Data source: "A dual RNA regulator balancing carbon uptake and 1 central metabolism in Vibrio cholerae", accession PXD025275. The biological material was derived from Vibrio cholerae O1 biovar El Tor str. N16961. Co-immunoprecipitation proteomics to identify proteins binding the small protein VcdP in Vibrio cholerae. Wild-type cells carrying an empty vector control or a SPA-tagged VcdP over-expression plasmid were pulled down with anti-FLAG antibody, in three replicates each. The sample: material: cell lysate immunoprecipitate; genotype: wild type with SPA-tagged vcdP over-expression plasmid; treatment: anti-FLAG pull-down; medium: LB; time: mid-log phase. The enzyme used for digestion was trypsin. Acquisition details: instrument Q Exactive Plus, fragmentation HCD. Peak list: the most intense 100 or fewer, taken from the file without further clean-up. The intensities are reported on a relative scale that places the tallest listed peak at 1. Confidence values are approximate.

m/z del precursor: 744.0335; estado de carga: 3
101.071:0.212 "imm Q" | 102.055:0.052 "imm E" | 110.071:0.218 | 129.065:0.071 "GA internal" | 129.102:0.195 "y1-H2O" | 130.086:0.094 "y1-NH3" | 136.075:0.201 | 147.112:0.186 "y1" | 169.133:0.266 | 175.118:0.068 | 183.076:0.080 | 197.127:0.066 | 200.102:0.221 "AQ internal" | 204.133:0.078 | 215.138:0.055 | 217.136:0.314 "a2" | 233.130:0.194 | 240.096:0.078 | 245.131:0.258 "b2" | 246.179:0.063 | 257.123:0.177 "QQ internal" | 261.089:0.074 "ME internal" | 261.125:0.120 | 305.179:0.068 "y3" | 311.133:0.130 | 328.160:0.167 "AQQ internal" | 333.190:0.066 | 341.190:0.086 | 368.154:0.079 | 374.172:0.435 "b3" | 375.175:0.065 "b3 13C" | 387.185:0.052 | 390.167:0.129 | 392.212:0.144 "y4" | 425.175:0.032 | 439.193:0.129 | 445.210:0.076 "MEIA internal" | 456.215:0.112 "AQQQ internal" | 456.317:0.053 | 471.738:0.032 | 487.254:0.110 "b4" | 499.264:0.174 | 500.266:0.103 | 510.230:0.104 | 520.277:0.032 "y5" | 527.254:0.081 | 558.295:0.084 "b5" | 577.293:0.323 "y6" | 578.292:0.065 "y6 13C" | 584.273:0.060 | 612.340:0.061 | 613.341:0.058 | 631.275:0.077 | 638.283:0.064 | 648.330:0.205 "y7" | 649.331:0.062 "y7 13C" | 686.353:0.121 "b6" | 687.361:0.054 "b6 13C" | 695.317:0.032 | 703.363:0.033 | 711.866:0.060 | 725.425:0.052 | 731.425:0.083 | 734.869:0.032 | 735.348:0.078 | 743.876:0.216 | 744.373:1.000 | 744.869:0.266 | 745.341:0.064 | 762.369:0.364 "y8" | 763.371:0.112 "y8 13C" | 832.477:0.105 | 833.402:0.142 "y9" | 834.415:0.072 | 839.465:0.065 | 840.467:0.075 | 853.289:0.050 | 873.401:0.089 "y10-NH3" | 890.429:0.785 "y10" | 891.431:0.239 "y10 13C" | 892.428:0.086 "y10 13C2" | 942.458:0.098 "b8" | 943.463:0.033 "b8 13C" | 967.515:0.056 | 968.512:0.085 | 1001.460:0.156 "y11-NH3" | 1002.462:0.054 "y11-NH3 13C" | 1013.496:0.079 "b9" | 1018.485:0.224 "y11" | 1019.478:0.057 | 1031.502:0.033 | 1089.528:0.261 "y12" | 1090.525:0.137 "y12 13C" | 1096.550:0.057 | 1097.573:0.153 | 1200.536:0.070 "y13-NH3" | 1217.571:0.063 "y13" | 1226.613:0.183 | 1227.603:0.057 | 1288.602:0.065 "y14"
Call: LMEIAQQQAQAQGANAGQSSAK (99%)
Precursor mass error: -1.0 ppm
Intensity explained: 54%
Backbone bonds with an ion: 18 of 21
Protein's organism: Vibrio cholerae
Neutral mass: 2229.079 Da
Order not fixed by the main ion series: L1-M2, S20-A21